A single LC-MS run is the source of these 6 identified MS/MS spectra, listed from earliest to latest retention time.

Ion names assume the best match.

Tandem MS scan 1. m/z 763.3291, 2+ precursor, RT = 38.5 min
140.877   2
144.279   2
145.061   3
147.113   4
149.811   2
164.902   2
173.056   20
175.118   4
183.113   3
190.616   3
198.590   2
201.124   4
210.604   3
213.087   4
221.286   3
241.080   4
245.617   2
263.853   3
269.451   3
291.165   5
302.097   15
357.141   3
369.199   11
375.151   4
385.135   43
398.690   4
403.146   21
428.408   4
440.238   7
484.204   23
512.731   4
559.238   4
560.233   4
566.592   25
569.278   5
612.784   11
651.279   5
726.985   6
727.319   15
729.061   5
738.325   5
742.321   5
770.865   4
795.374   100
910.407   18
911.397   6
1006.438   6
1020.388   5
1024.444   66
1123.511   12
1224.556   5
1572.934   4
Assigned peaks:
m/z 145.061: a1
m/z 173.056: b1
m/z 175.118: y1
m/z 183.113: int(TV-H2O)
m/z 201.124: int(TV)
m/z 213.087: int(DP)
m/z 302.097: b2
m/z 369.199: y3
m/z 375.151: a3
m/z 385.135: b3-H2O
m/z 403.146: b3
m/z 440.238: y4
m/z 484.204: b4-H2O
m/z 569.278: y5
m/z 612.784: y11(2+)
m/z 795.374: y7
m/z 910.407: y8
m/z 1006.438: y9-H2O
m/z 1024.444: y9
m/z 1123.511: y10
m/z 1224.556: y11
Best candidate: [Carbamyl]-EETVNDPEEAGHR
Confidence in the match: confident
Formula: C60H92N20O27; Calculated mass: 1524.6441 Da; Share of listed intensity explained: 72%; Protein match: Nucleolar protein 56 (NOP56, O00567); Residues: 541-553

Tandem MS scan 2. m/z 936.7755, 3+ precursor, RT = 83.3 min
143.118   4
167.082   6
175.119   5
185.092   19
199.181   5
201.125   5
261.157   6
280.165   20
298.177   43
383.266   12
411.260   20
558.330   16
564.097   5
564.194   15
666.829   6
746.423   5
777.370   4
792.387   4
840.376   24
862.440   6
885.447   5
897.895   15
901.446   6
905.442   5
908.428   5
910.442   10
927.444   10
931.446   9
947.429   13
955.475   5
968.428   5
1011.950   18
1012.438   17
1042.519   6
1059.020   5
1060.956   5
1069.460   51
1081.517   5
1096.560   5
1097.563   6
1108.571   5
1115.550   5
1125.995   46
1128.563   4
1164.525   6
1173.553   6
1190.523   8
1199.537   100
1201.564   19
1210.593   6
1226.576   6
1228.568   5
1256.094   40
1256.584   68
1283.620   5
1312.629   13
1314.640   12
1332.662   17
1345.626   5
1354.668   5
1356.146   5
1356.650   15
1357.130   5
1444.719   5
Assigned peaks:
m/z 167.082: b2-H2O
m/z 175.119: y1
m/z 185.092: b2
m/z 201.125: int(SI)
m/z 280.165: b3-H2O
m/z 298.177: b3
m/z 383.266: a4
m/z 411.260: b4
m/z 558.330: b5
m/z 840.376: y15(2+)
m/z 897.895: y16(2+)
m/z 947.429: y17(2+)
m/z 1011.950: y18(2+)
m/z 1060.956: y19-NH3(2+)
m/z 1069.460: y19(2+)
m/z 1125.995: y20(2+)
m/z 1173.553: b21-NH3(2+)
m/z 1190.523: y21-H2O(2+)
m/z 1199.537: y21(2+)
m/z 1256.094: y22(2+)
m/z 1312.629: y23(2+)
m/z 1356.146: y24(2+)
m/z 1356.650: y24(2+)+i
Best candidate: PSIIFIDEVDSLC[Carbamidomethyl]GSRNENESEAAR
Confidence in the match: probable
Formula: C116H186N34O45S; Calculated mass: 2807.3032 Da; Share of listed intensity explained: 60%; Protein match: Vacuolar protein sorting-associated protein 4A (VPS4A, Q9UN37); Residues: 221-245

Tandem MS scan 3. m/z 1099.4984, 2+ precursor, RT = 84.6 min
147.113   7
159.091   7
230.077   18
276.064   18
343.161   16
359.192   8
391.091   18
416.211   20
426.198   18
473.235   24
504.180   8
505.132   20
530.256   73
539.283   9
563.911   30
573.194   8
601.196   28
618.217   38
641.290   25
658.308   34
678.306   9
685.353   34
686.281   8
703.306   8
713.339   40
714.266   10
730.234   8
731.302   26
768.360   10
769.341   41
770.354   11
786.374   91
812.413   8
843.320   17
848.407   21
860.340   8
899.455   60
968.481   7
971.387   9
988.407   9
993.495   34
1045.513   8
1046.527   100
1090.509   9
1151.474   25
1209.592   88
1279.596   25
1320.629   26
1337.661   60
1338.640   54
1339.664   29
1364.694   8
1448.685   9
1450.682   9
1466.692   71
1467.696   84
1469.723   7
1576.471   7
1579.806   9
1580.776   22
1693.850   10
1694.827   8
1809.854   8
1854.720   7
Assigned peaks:
m/z 147.113: y1
m/z 230.077: int(DN)
m/z 276.064: int(DC[Carbamidomethyl])
m/z 343.161: int(DNL)
m/z 359.192: y3
m/z 391.091: int(DC[Carbamidomethyl]D)
m/z 416.211: y4
m/z 473.235: y5
m/z 504.180: b4
m/z 505.132: int(DC[Carbamidomethyl]DN)
m/z 530.256: y6
m/z 601.196: b5-NH3
m/z 618.217: b5
m/z 641.290: y7-NH3
m/z 658.308: y7
m/z 703.306: a6
m/z 714.266: b6-NH3
m/z 731.302: b6
m/z 768.360: y8-H2O
m/z 769.341: y8-NH3
m/z 786.374: y8
m/z 843.320: b7-NH3
m/z 860.340: b7
m/z 899.455: y9
m/z 971.387: b8-NH3
m/z 988.407: b8
m/z 1046.527: y10
m/z 1151.474: b9
m/z 1209.592: y11
m/z 1320.629: y12-NH3
m/z 1337.661: y12
m/z 1448.685: y13-H2O
m/z 1466.692: y13
m/z 1467.696: y13+i
m/z 1579.806: y14
m/z 1693.850: y15
Best candidate: IDC[Carbamidomethyl]DNLEQYFIQQGGGPDK picked at isotope +1
Confidence in the match: probable
Formula: C94H141N25O34S; Calculated mass: 2195.9793 Da; Share of listed intensity explained: 71%; Protein match: ATP-dependent RNA helicase DDX1 (DDX1, Q92499); Residues: 517-535

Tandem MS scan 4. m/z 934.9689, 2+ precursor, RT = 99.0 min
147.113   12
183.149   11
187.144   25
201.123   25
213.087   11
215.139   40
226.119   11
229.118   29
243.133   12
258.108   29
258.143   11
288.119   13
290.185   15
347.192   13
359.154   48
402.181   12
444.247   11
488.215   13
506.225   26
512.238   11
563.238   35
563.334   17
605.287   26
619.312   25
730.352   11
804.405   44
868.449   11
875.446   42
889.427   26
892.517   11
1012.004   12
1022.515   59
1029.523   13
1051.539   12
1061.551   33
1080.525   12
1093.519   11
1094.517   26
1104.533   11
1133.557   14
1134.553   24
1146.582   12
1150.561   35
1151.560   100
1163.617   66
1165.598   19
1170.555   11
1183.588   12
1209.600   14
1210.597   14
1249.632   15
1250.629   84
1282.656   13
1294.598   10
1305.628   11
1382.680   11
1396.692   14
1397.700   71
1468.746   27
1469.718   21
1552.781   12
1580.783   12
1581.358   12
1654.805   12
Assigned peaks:
m/z 147.113: y1
m/z 187.144: a2
m/z 201.123: int(VQ[Deamidated]-CO)
m/z 215.139: b2
m/z 229.118: int(VQ[Deamidated])
m/z 243.133: int(EL)
m/z 258.108: int(QE)
m/z 258.143: y2-H2O
m/z 288.119: int(TGE)
m/z 347.192: y3
m/z 359.154: int(TGEA)
m/z 619.312: b6
m/z 804.405: y7
m/z 875.446: y8
m/z 1022.515: y9
m/z 1133.557: y10-H2O
m/z 1134.553: b11-H2O
m/z 1151.560: y10
m/z 1250.629: y11
m/z 1397.700: y12
m/z 1468.746: y13
m/z 1654.805: y15
Best candidate: ITGEAFVQ[Deamidated]FASQELAEK
Confidence in the match: confident
Formula: C84H129N19O29; Calculated mass: 1867.9204 Da; Share of listed intensity explained: 52%; Protein match: Heterogeneous nuclear ribonucleoprotein F (HNRNPF, P52597); Residues: 151-167

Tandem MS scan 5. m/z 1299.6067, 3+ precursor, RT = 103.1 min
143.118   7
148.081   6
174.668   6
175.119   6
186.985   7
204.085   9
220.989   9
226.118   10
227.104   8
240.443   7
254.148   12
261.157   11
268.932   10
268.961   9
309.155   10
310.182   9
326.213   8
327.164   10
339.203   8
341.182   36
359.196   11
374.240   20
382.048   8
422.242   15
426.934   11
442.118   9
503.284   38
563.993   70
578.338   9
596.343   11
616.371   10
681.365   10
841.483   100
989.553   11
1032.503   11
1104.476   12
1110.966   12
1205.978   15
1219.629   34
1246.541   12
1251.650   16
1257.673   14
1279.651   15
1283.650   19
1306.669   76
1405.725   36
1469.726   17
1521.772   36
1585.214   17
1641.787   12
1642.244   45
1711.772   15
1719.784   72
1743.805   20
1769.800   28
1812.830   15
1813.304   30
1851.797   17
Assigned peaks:
m/z 226.118: int(PQ)
m/z 254.148: b3-H2O
m/z 261.157: y2
m/z 339.203: int(PQI)
m/z 341.182: b4-H2O
m/z 359.196: b4
m/z 374.240: y3
m/z 503.284: y4
m/z 596.343: b7-H2O
m/z 616.371: y5
m/z 841.483: y7
m/z 1219.629: y11
m/z 1306.669: y12
m/z 1405.725: y13
m/z 1719.784: y30(2+)
Best candidate: GTISVGVDATDLFDRYDEEYEDVSGSSFPQIEINK picked at isotope +1
Confidence in the match: probable
Formula: C170H255N41O64; Calculated mass: 3894.7960 Da; Share of listed intensity explained: 43%; Protein match: DnaJ homolog subfamily C member 11 (DNAJC11, Q9NVH1); Residues: 127-161

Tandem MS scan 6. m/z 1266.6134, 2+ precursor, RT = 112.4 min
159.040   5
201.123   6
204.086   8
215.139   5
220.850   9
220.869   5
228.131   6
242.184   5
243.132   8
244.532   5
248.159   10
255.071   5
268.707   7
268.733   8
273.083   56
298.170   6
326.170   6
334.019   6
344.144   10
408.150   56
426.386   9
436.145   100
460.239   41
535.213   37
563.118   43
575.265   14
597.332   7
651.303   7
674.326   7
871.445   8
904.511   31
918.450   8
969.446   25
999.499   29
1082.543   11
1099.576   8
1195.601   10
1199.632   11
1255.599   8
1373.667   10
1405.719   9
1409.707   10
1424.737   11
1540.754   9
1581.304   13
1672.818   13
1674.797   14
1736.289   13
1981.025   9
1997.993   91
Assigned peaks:
m/z 159.040: b1
m/z 215.139: int(EI-CO)
m/z 243.132: int(EI)
m/z 248.159: y2
m/z 255.071: b2-H2O
m/z 273.083: b2
m/z 326.170: int(VPE)
m/z 344.144: int(EVD)
m/z 408.150: a3
m/z 436.145: b3
m/z 460.239: y4
m/z 535.213: b4
m/z 575.265: y5
m/z 674.326: y6
m/z 999.499: y18(2+)
m/z 1672.818: y15
m/z 1997.993: y18
Best candidate: [Carbamyl]-DNYVPEVSALDQEIIEVDPDTK
Confidence in the match: probable
Formula: C109H170N26O43; Calculated mass: 2531.1915 Da; Share of listed intensity explained: 58%; Protein match: Small ribosomal subunit protein eS17 (RPS17, P08708); Residues: 82-103

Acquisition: The sample under study is from Homo sapiens. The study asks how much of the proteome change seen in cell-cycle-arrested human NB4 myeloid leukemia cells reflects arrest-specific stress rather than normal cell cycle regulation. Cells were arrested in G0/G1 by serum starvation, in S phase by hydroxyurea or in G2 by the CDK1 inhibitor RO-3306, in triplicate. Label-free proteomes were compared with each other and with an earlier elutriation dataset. Experimental condition: strain: NB4; material: cells; medium: RPMI-1640; method: label-free nanoLC-MS/MS, Q Exactive, Top10 HCD. Proteolytic enzyme: trypsin. Which fragmentation method? HCD.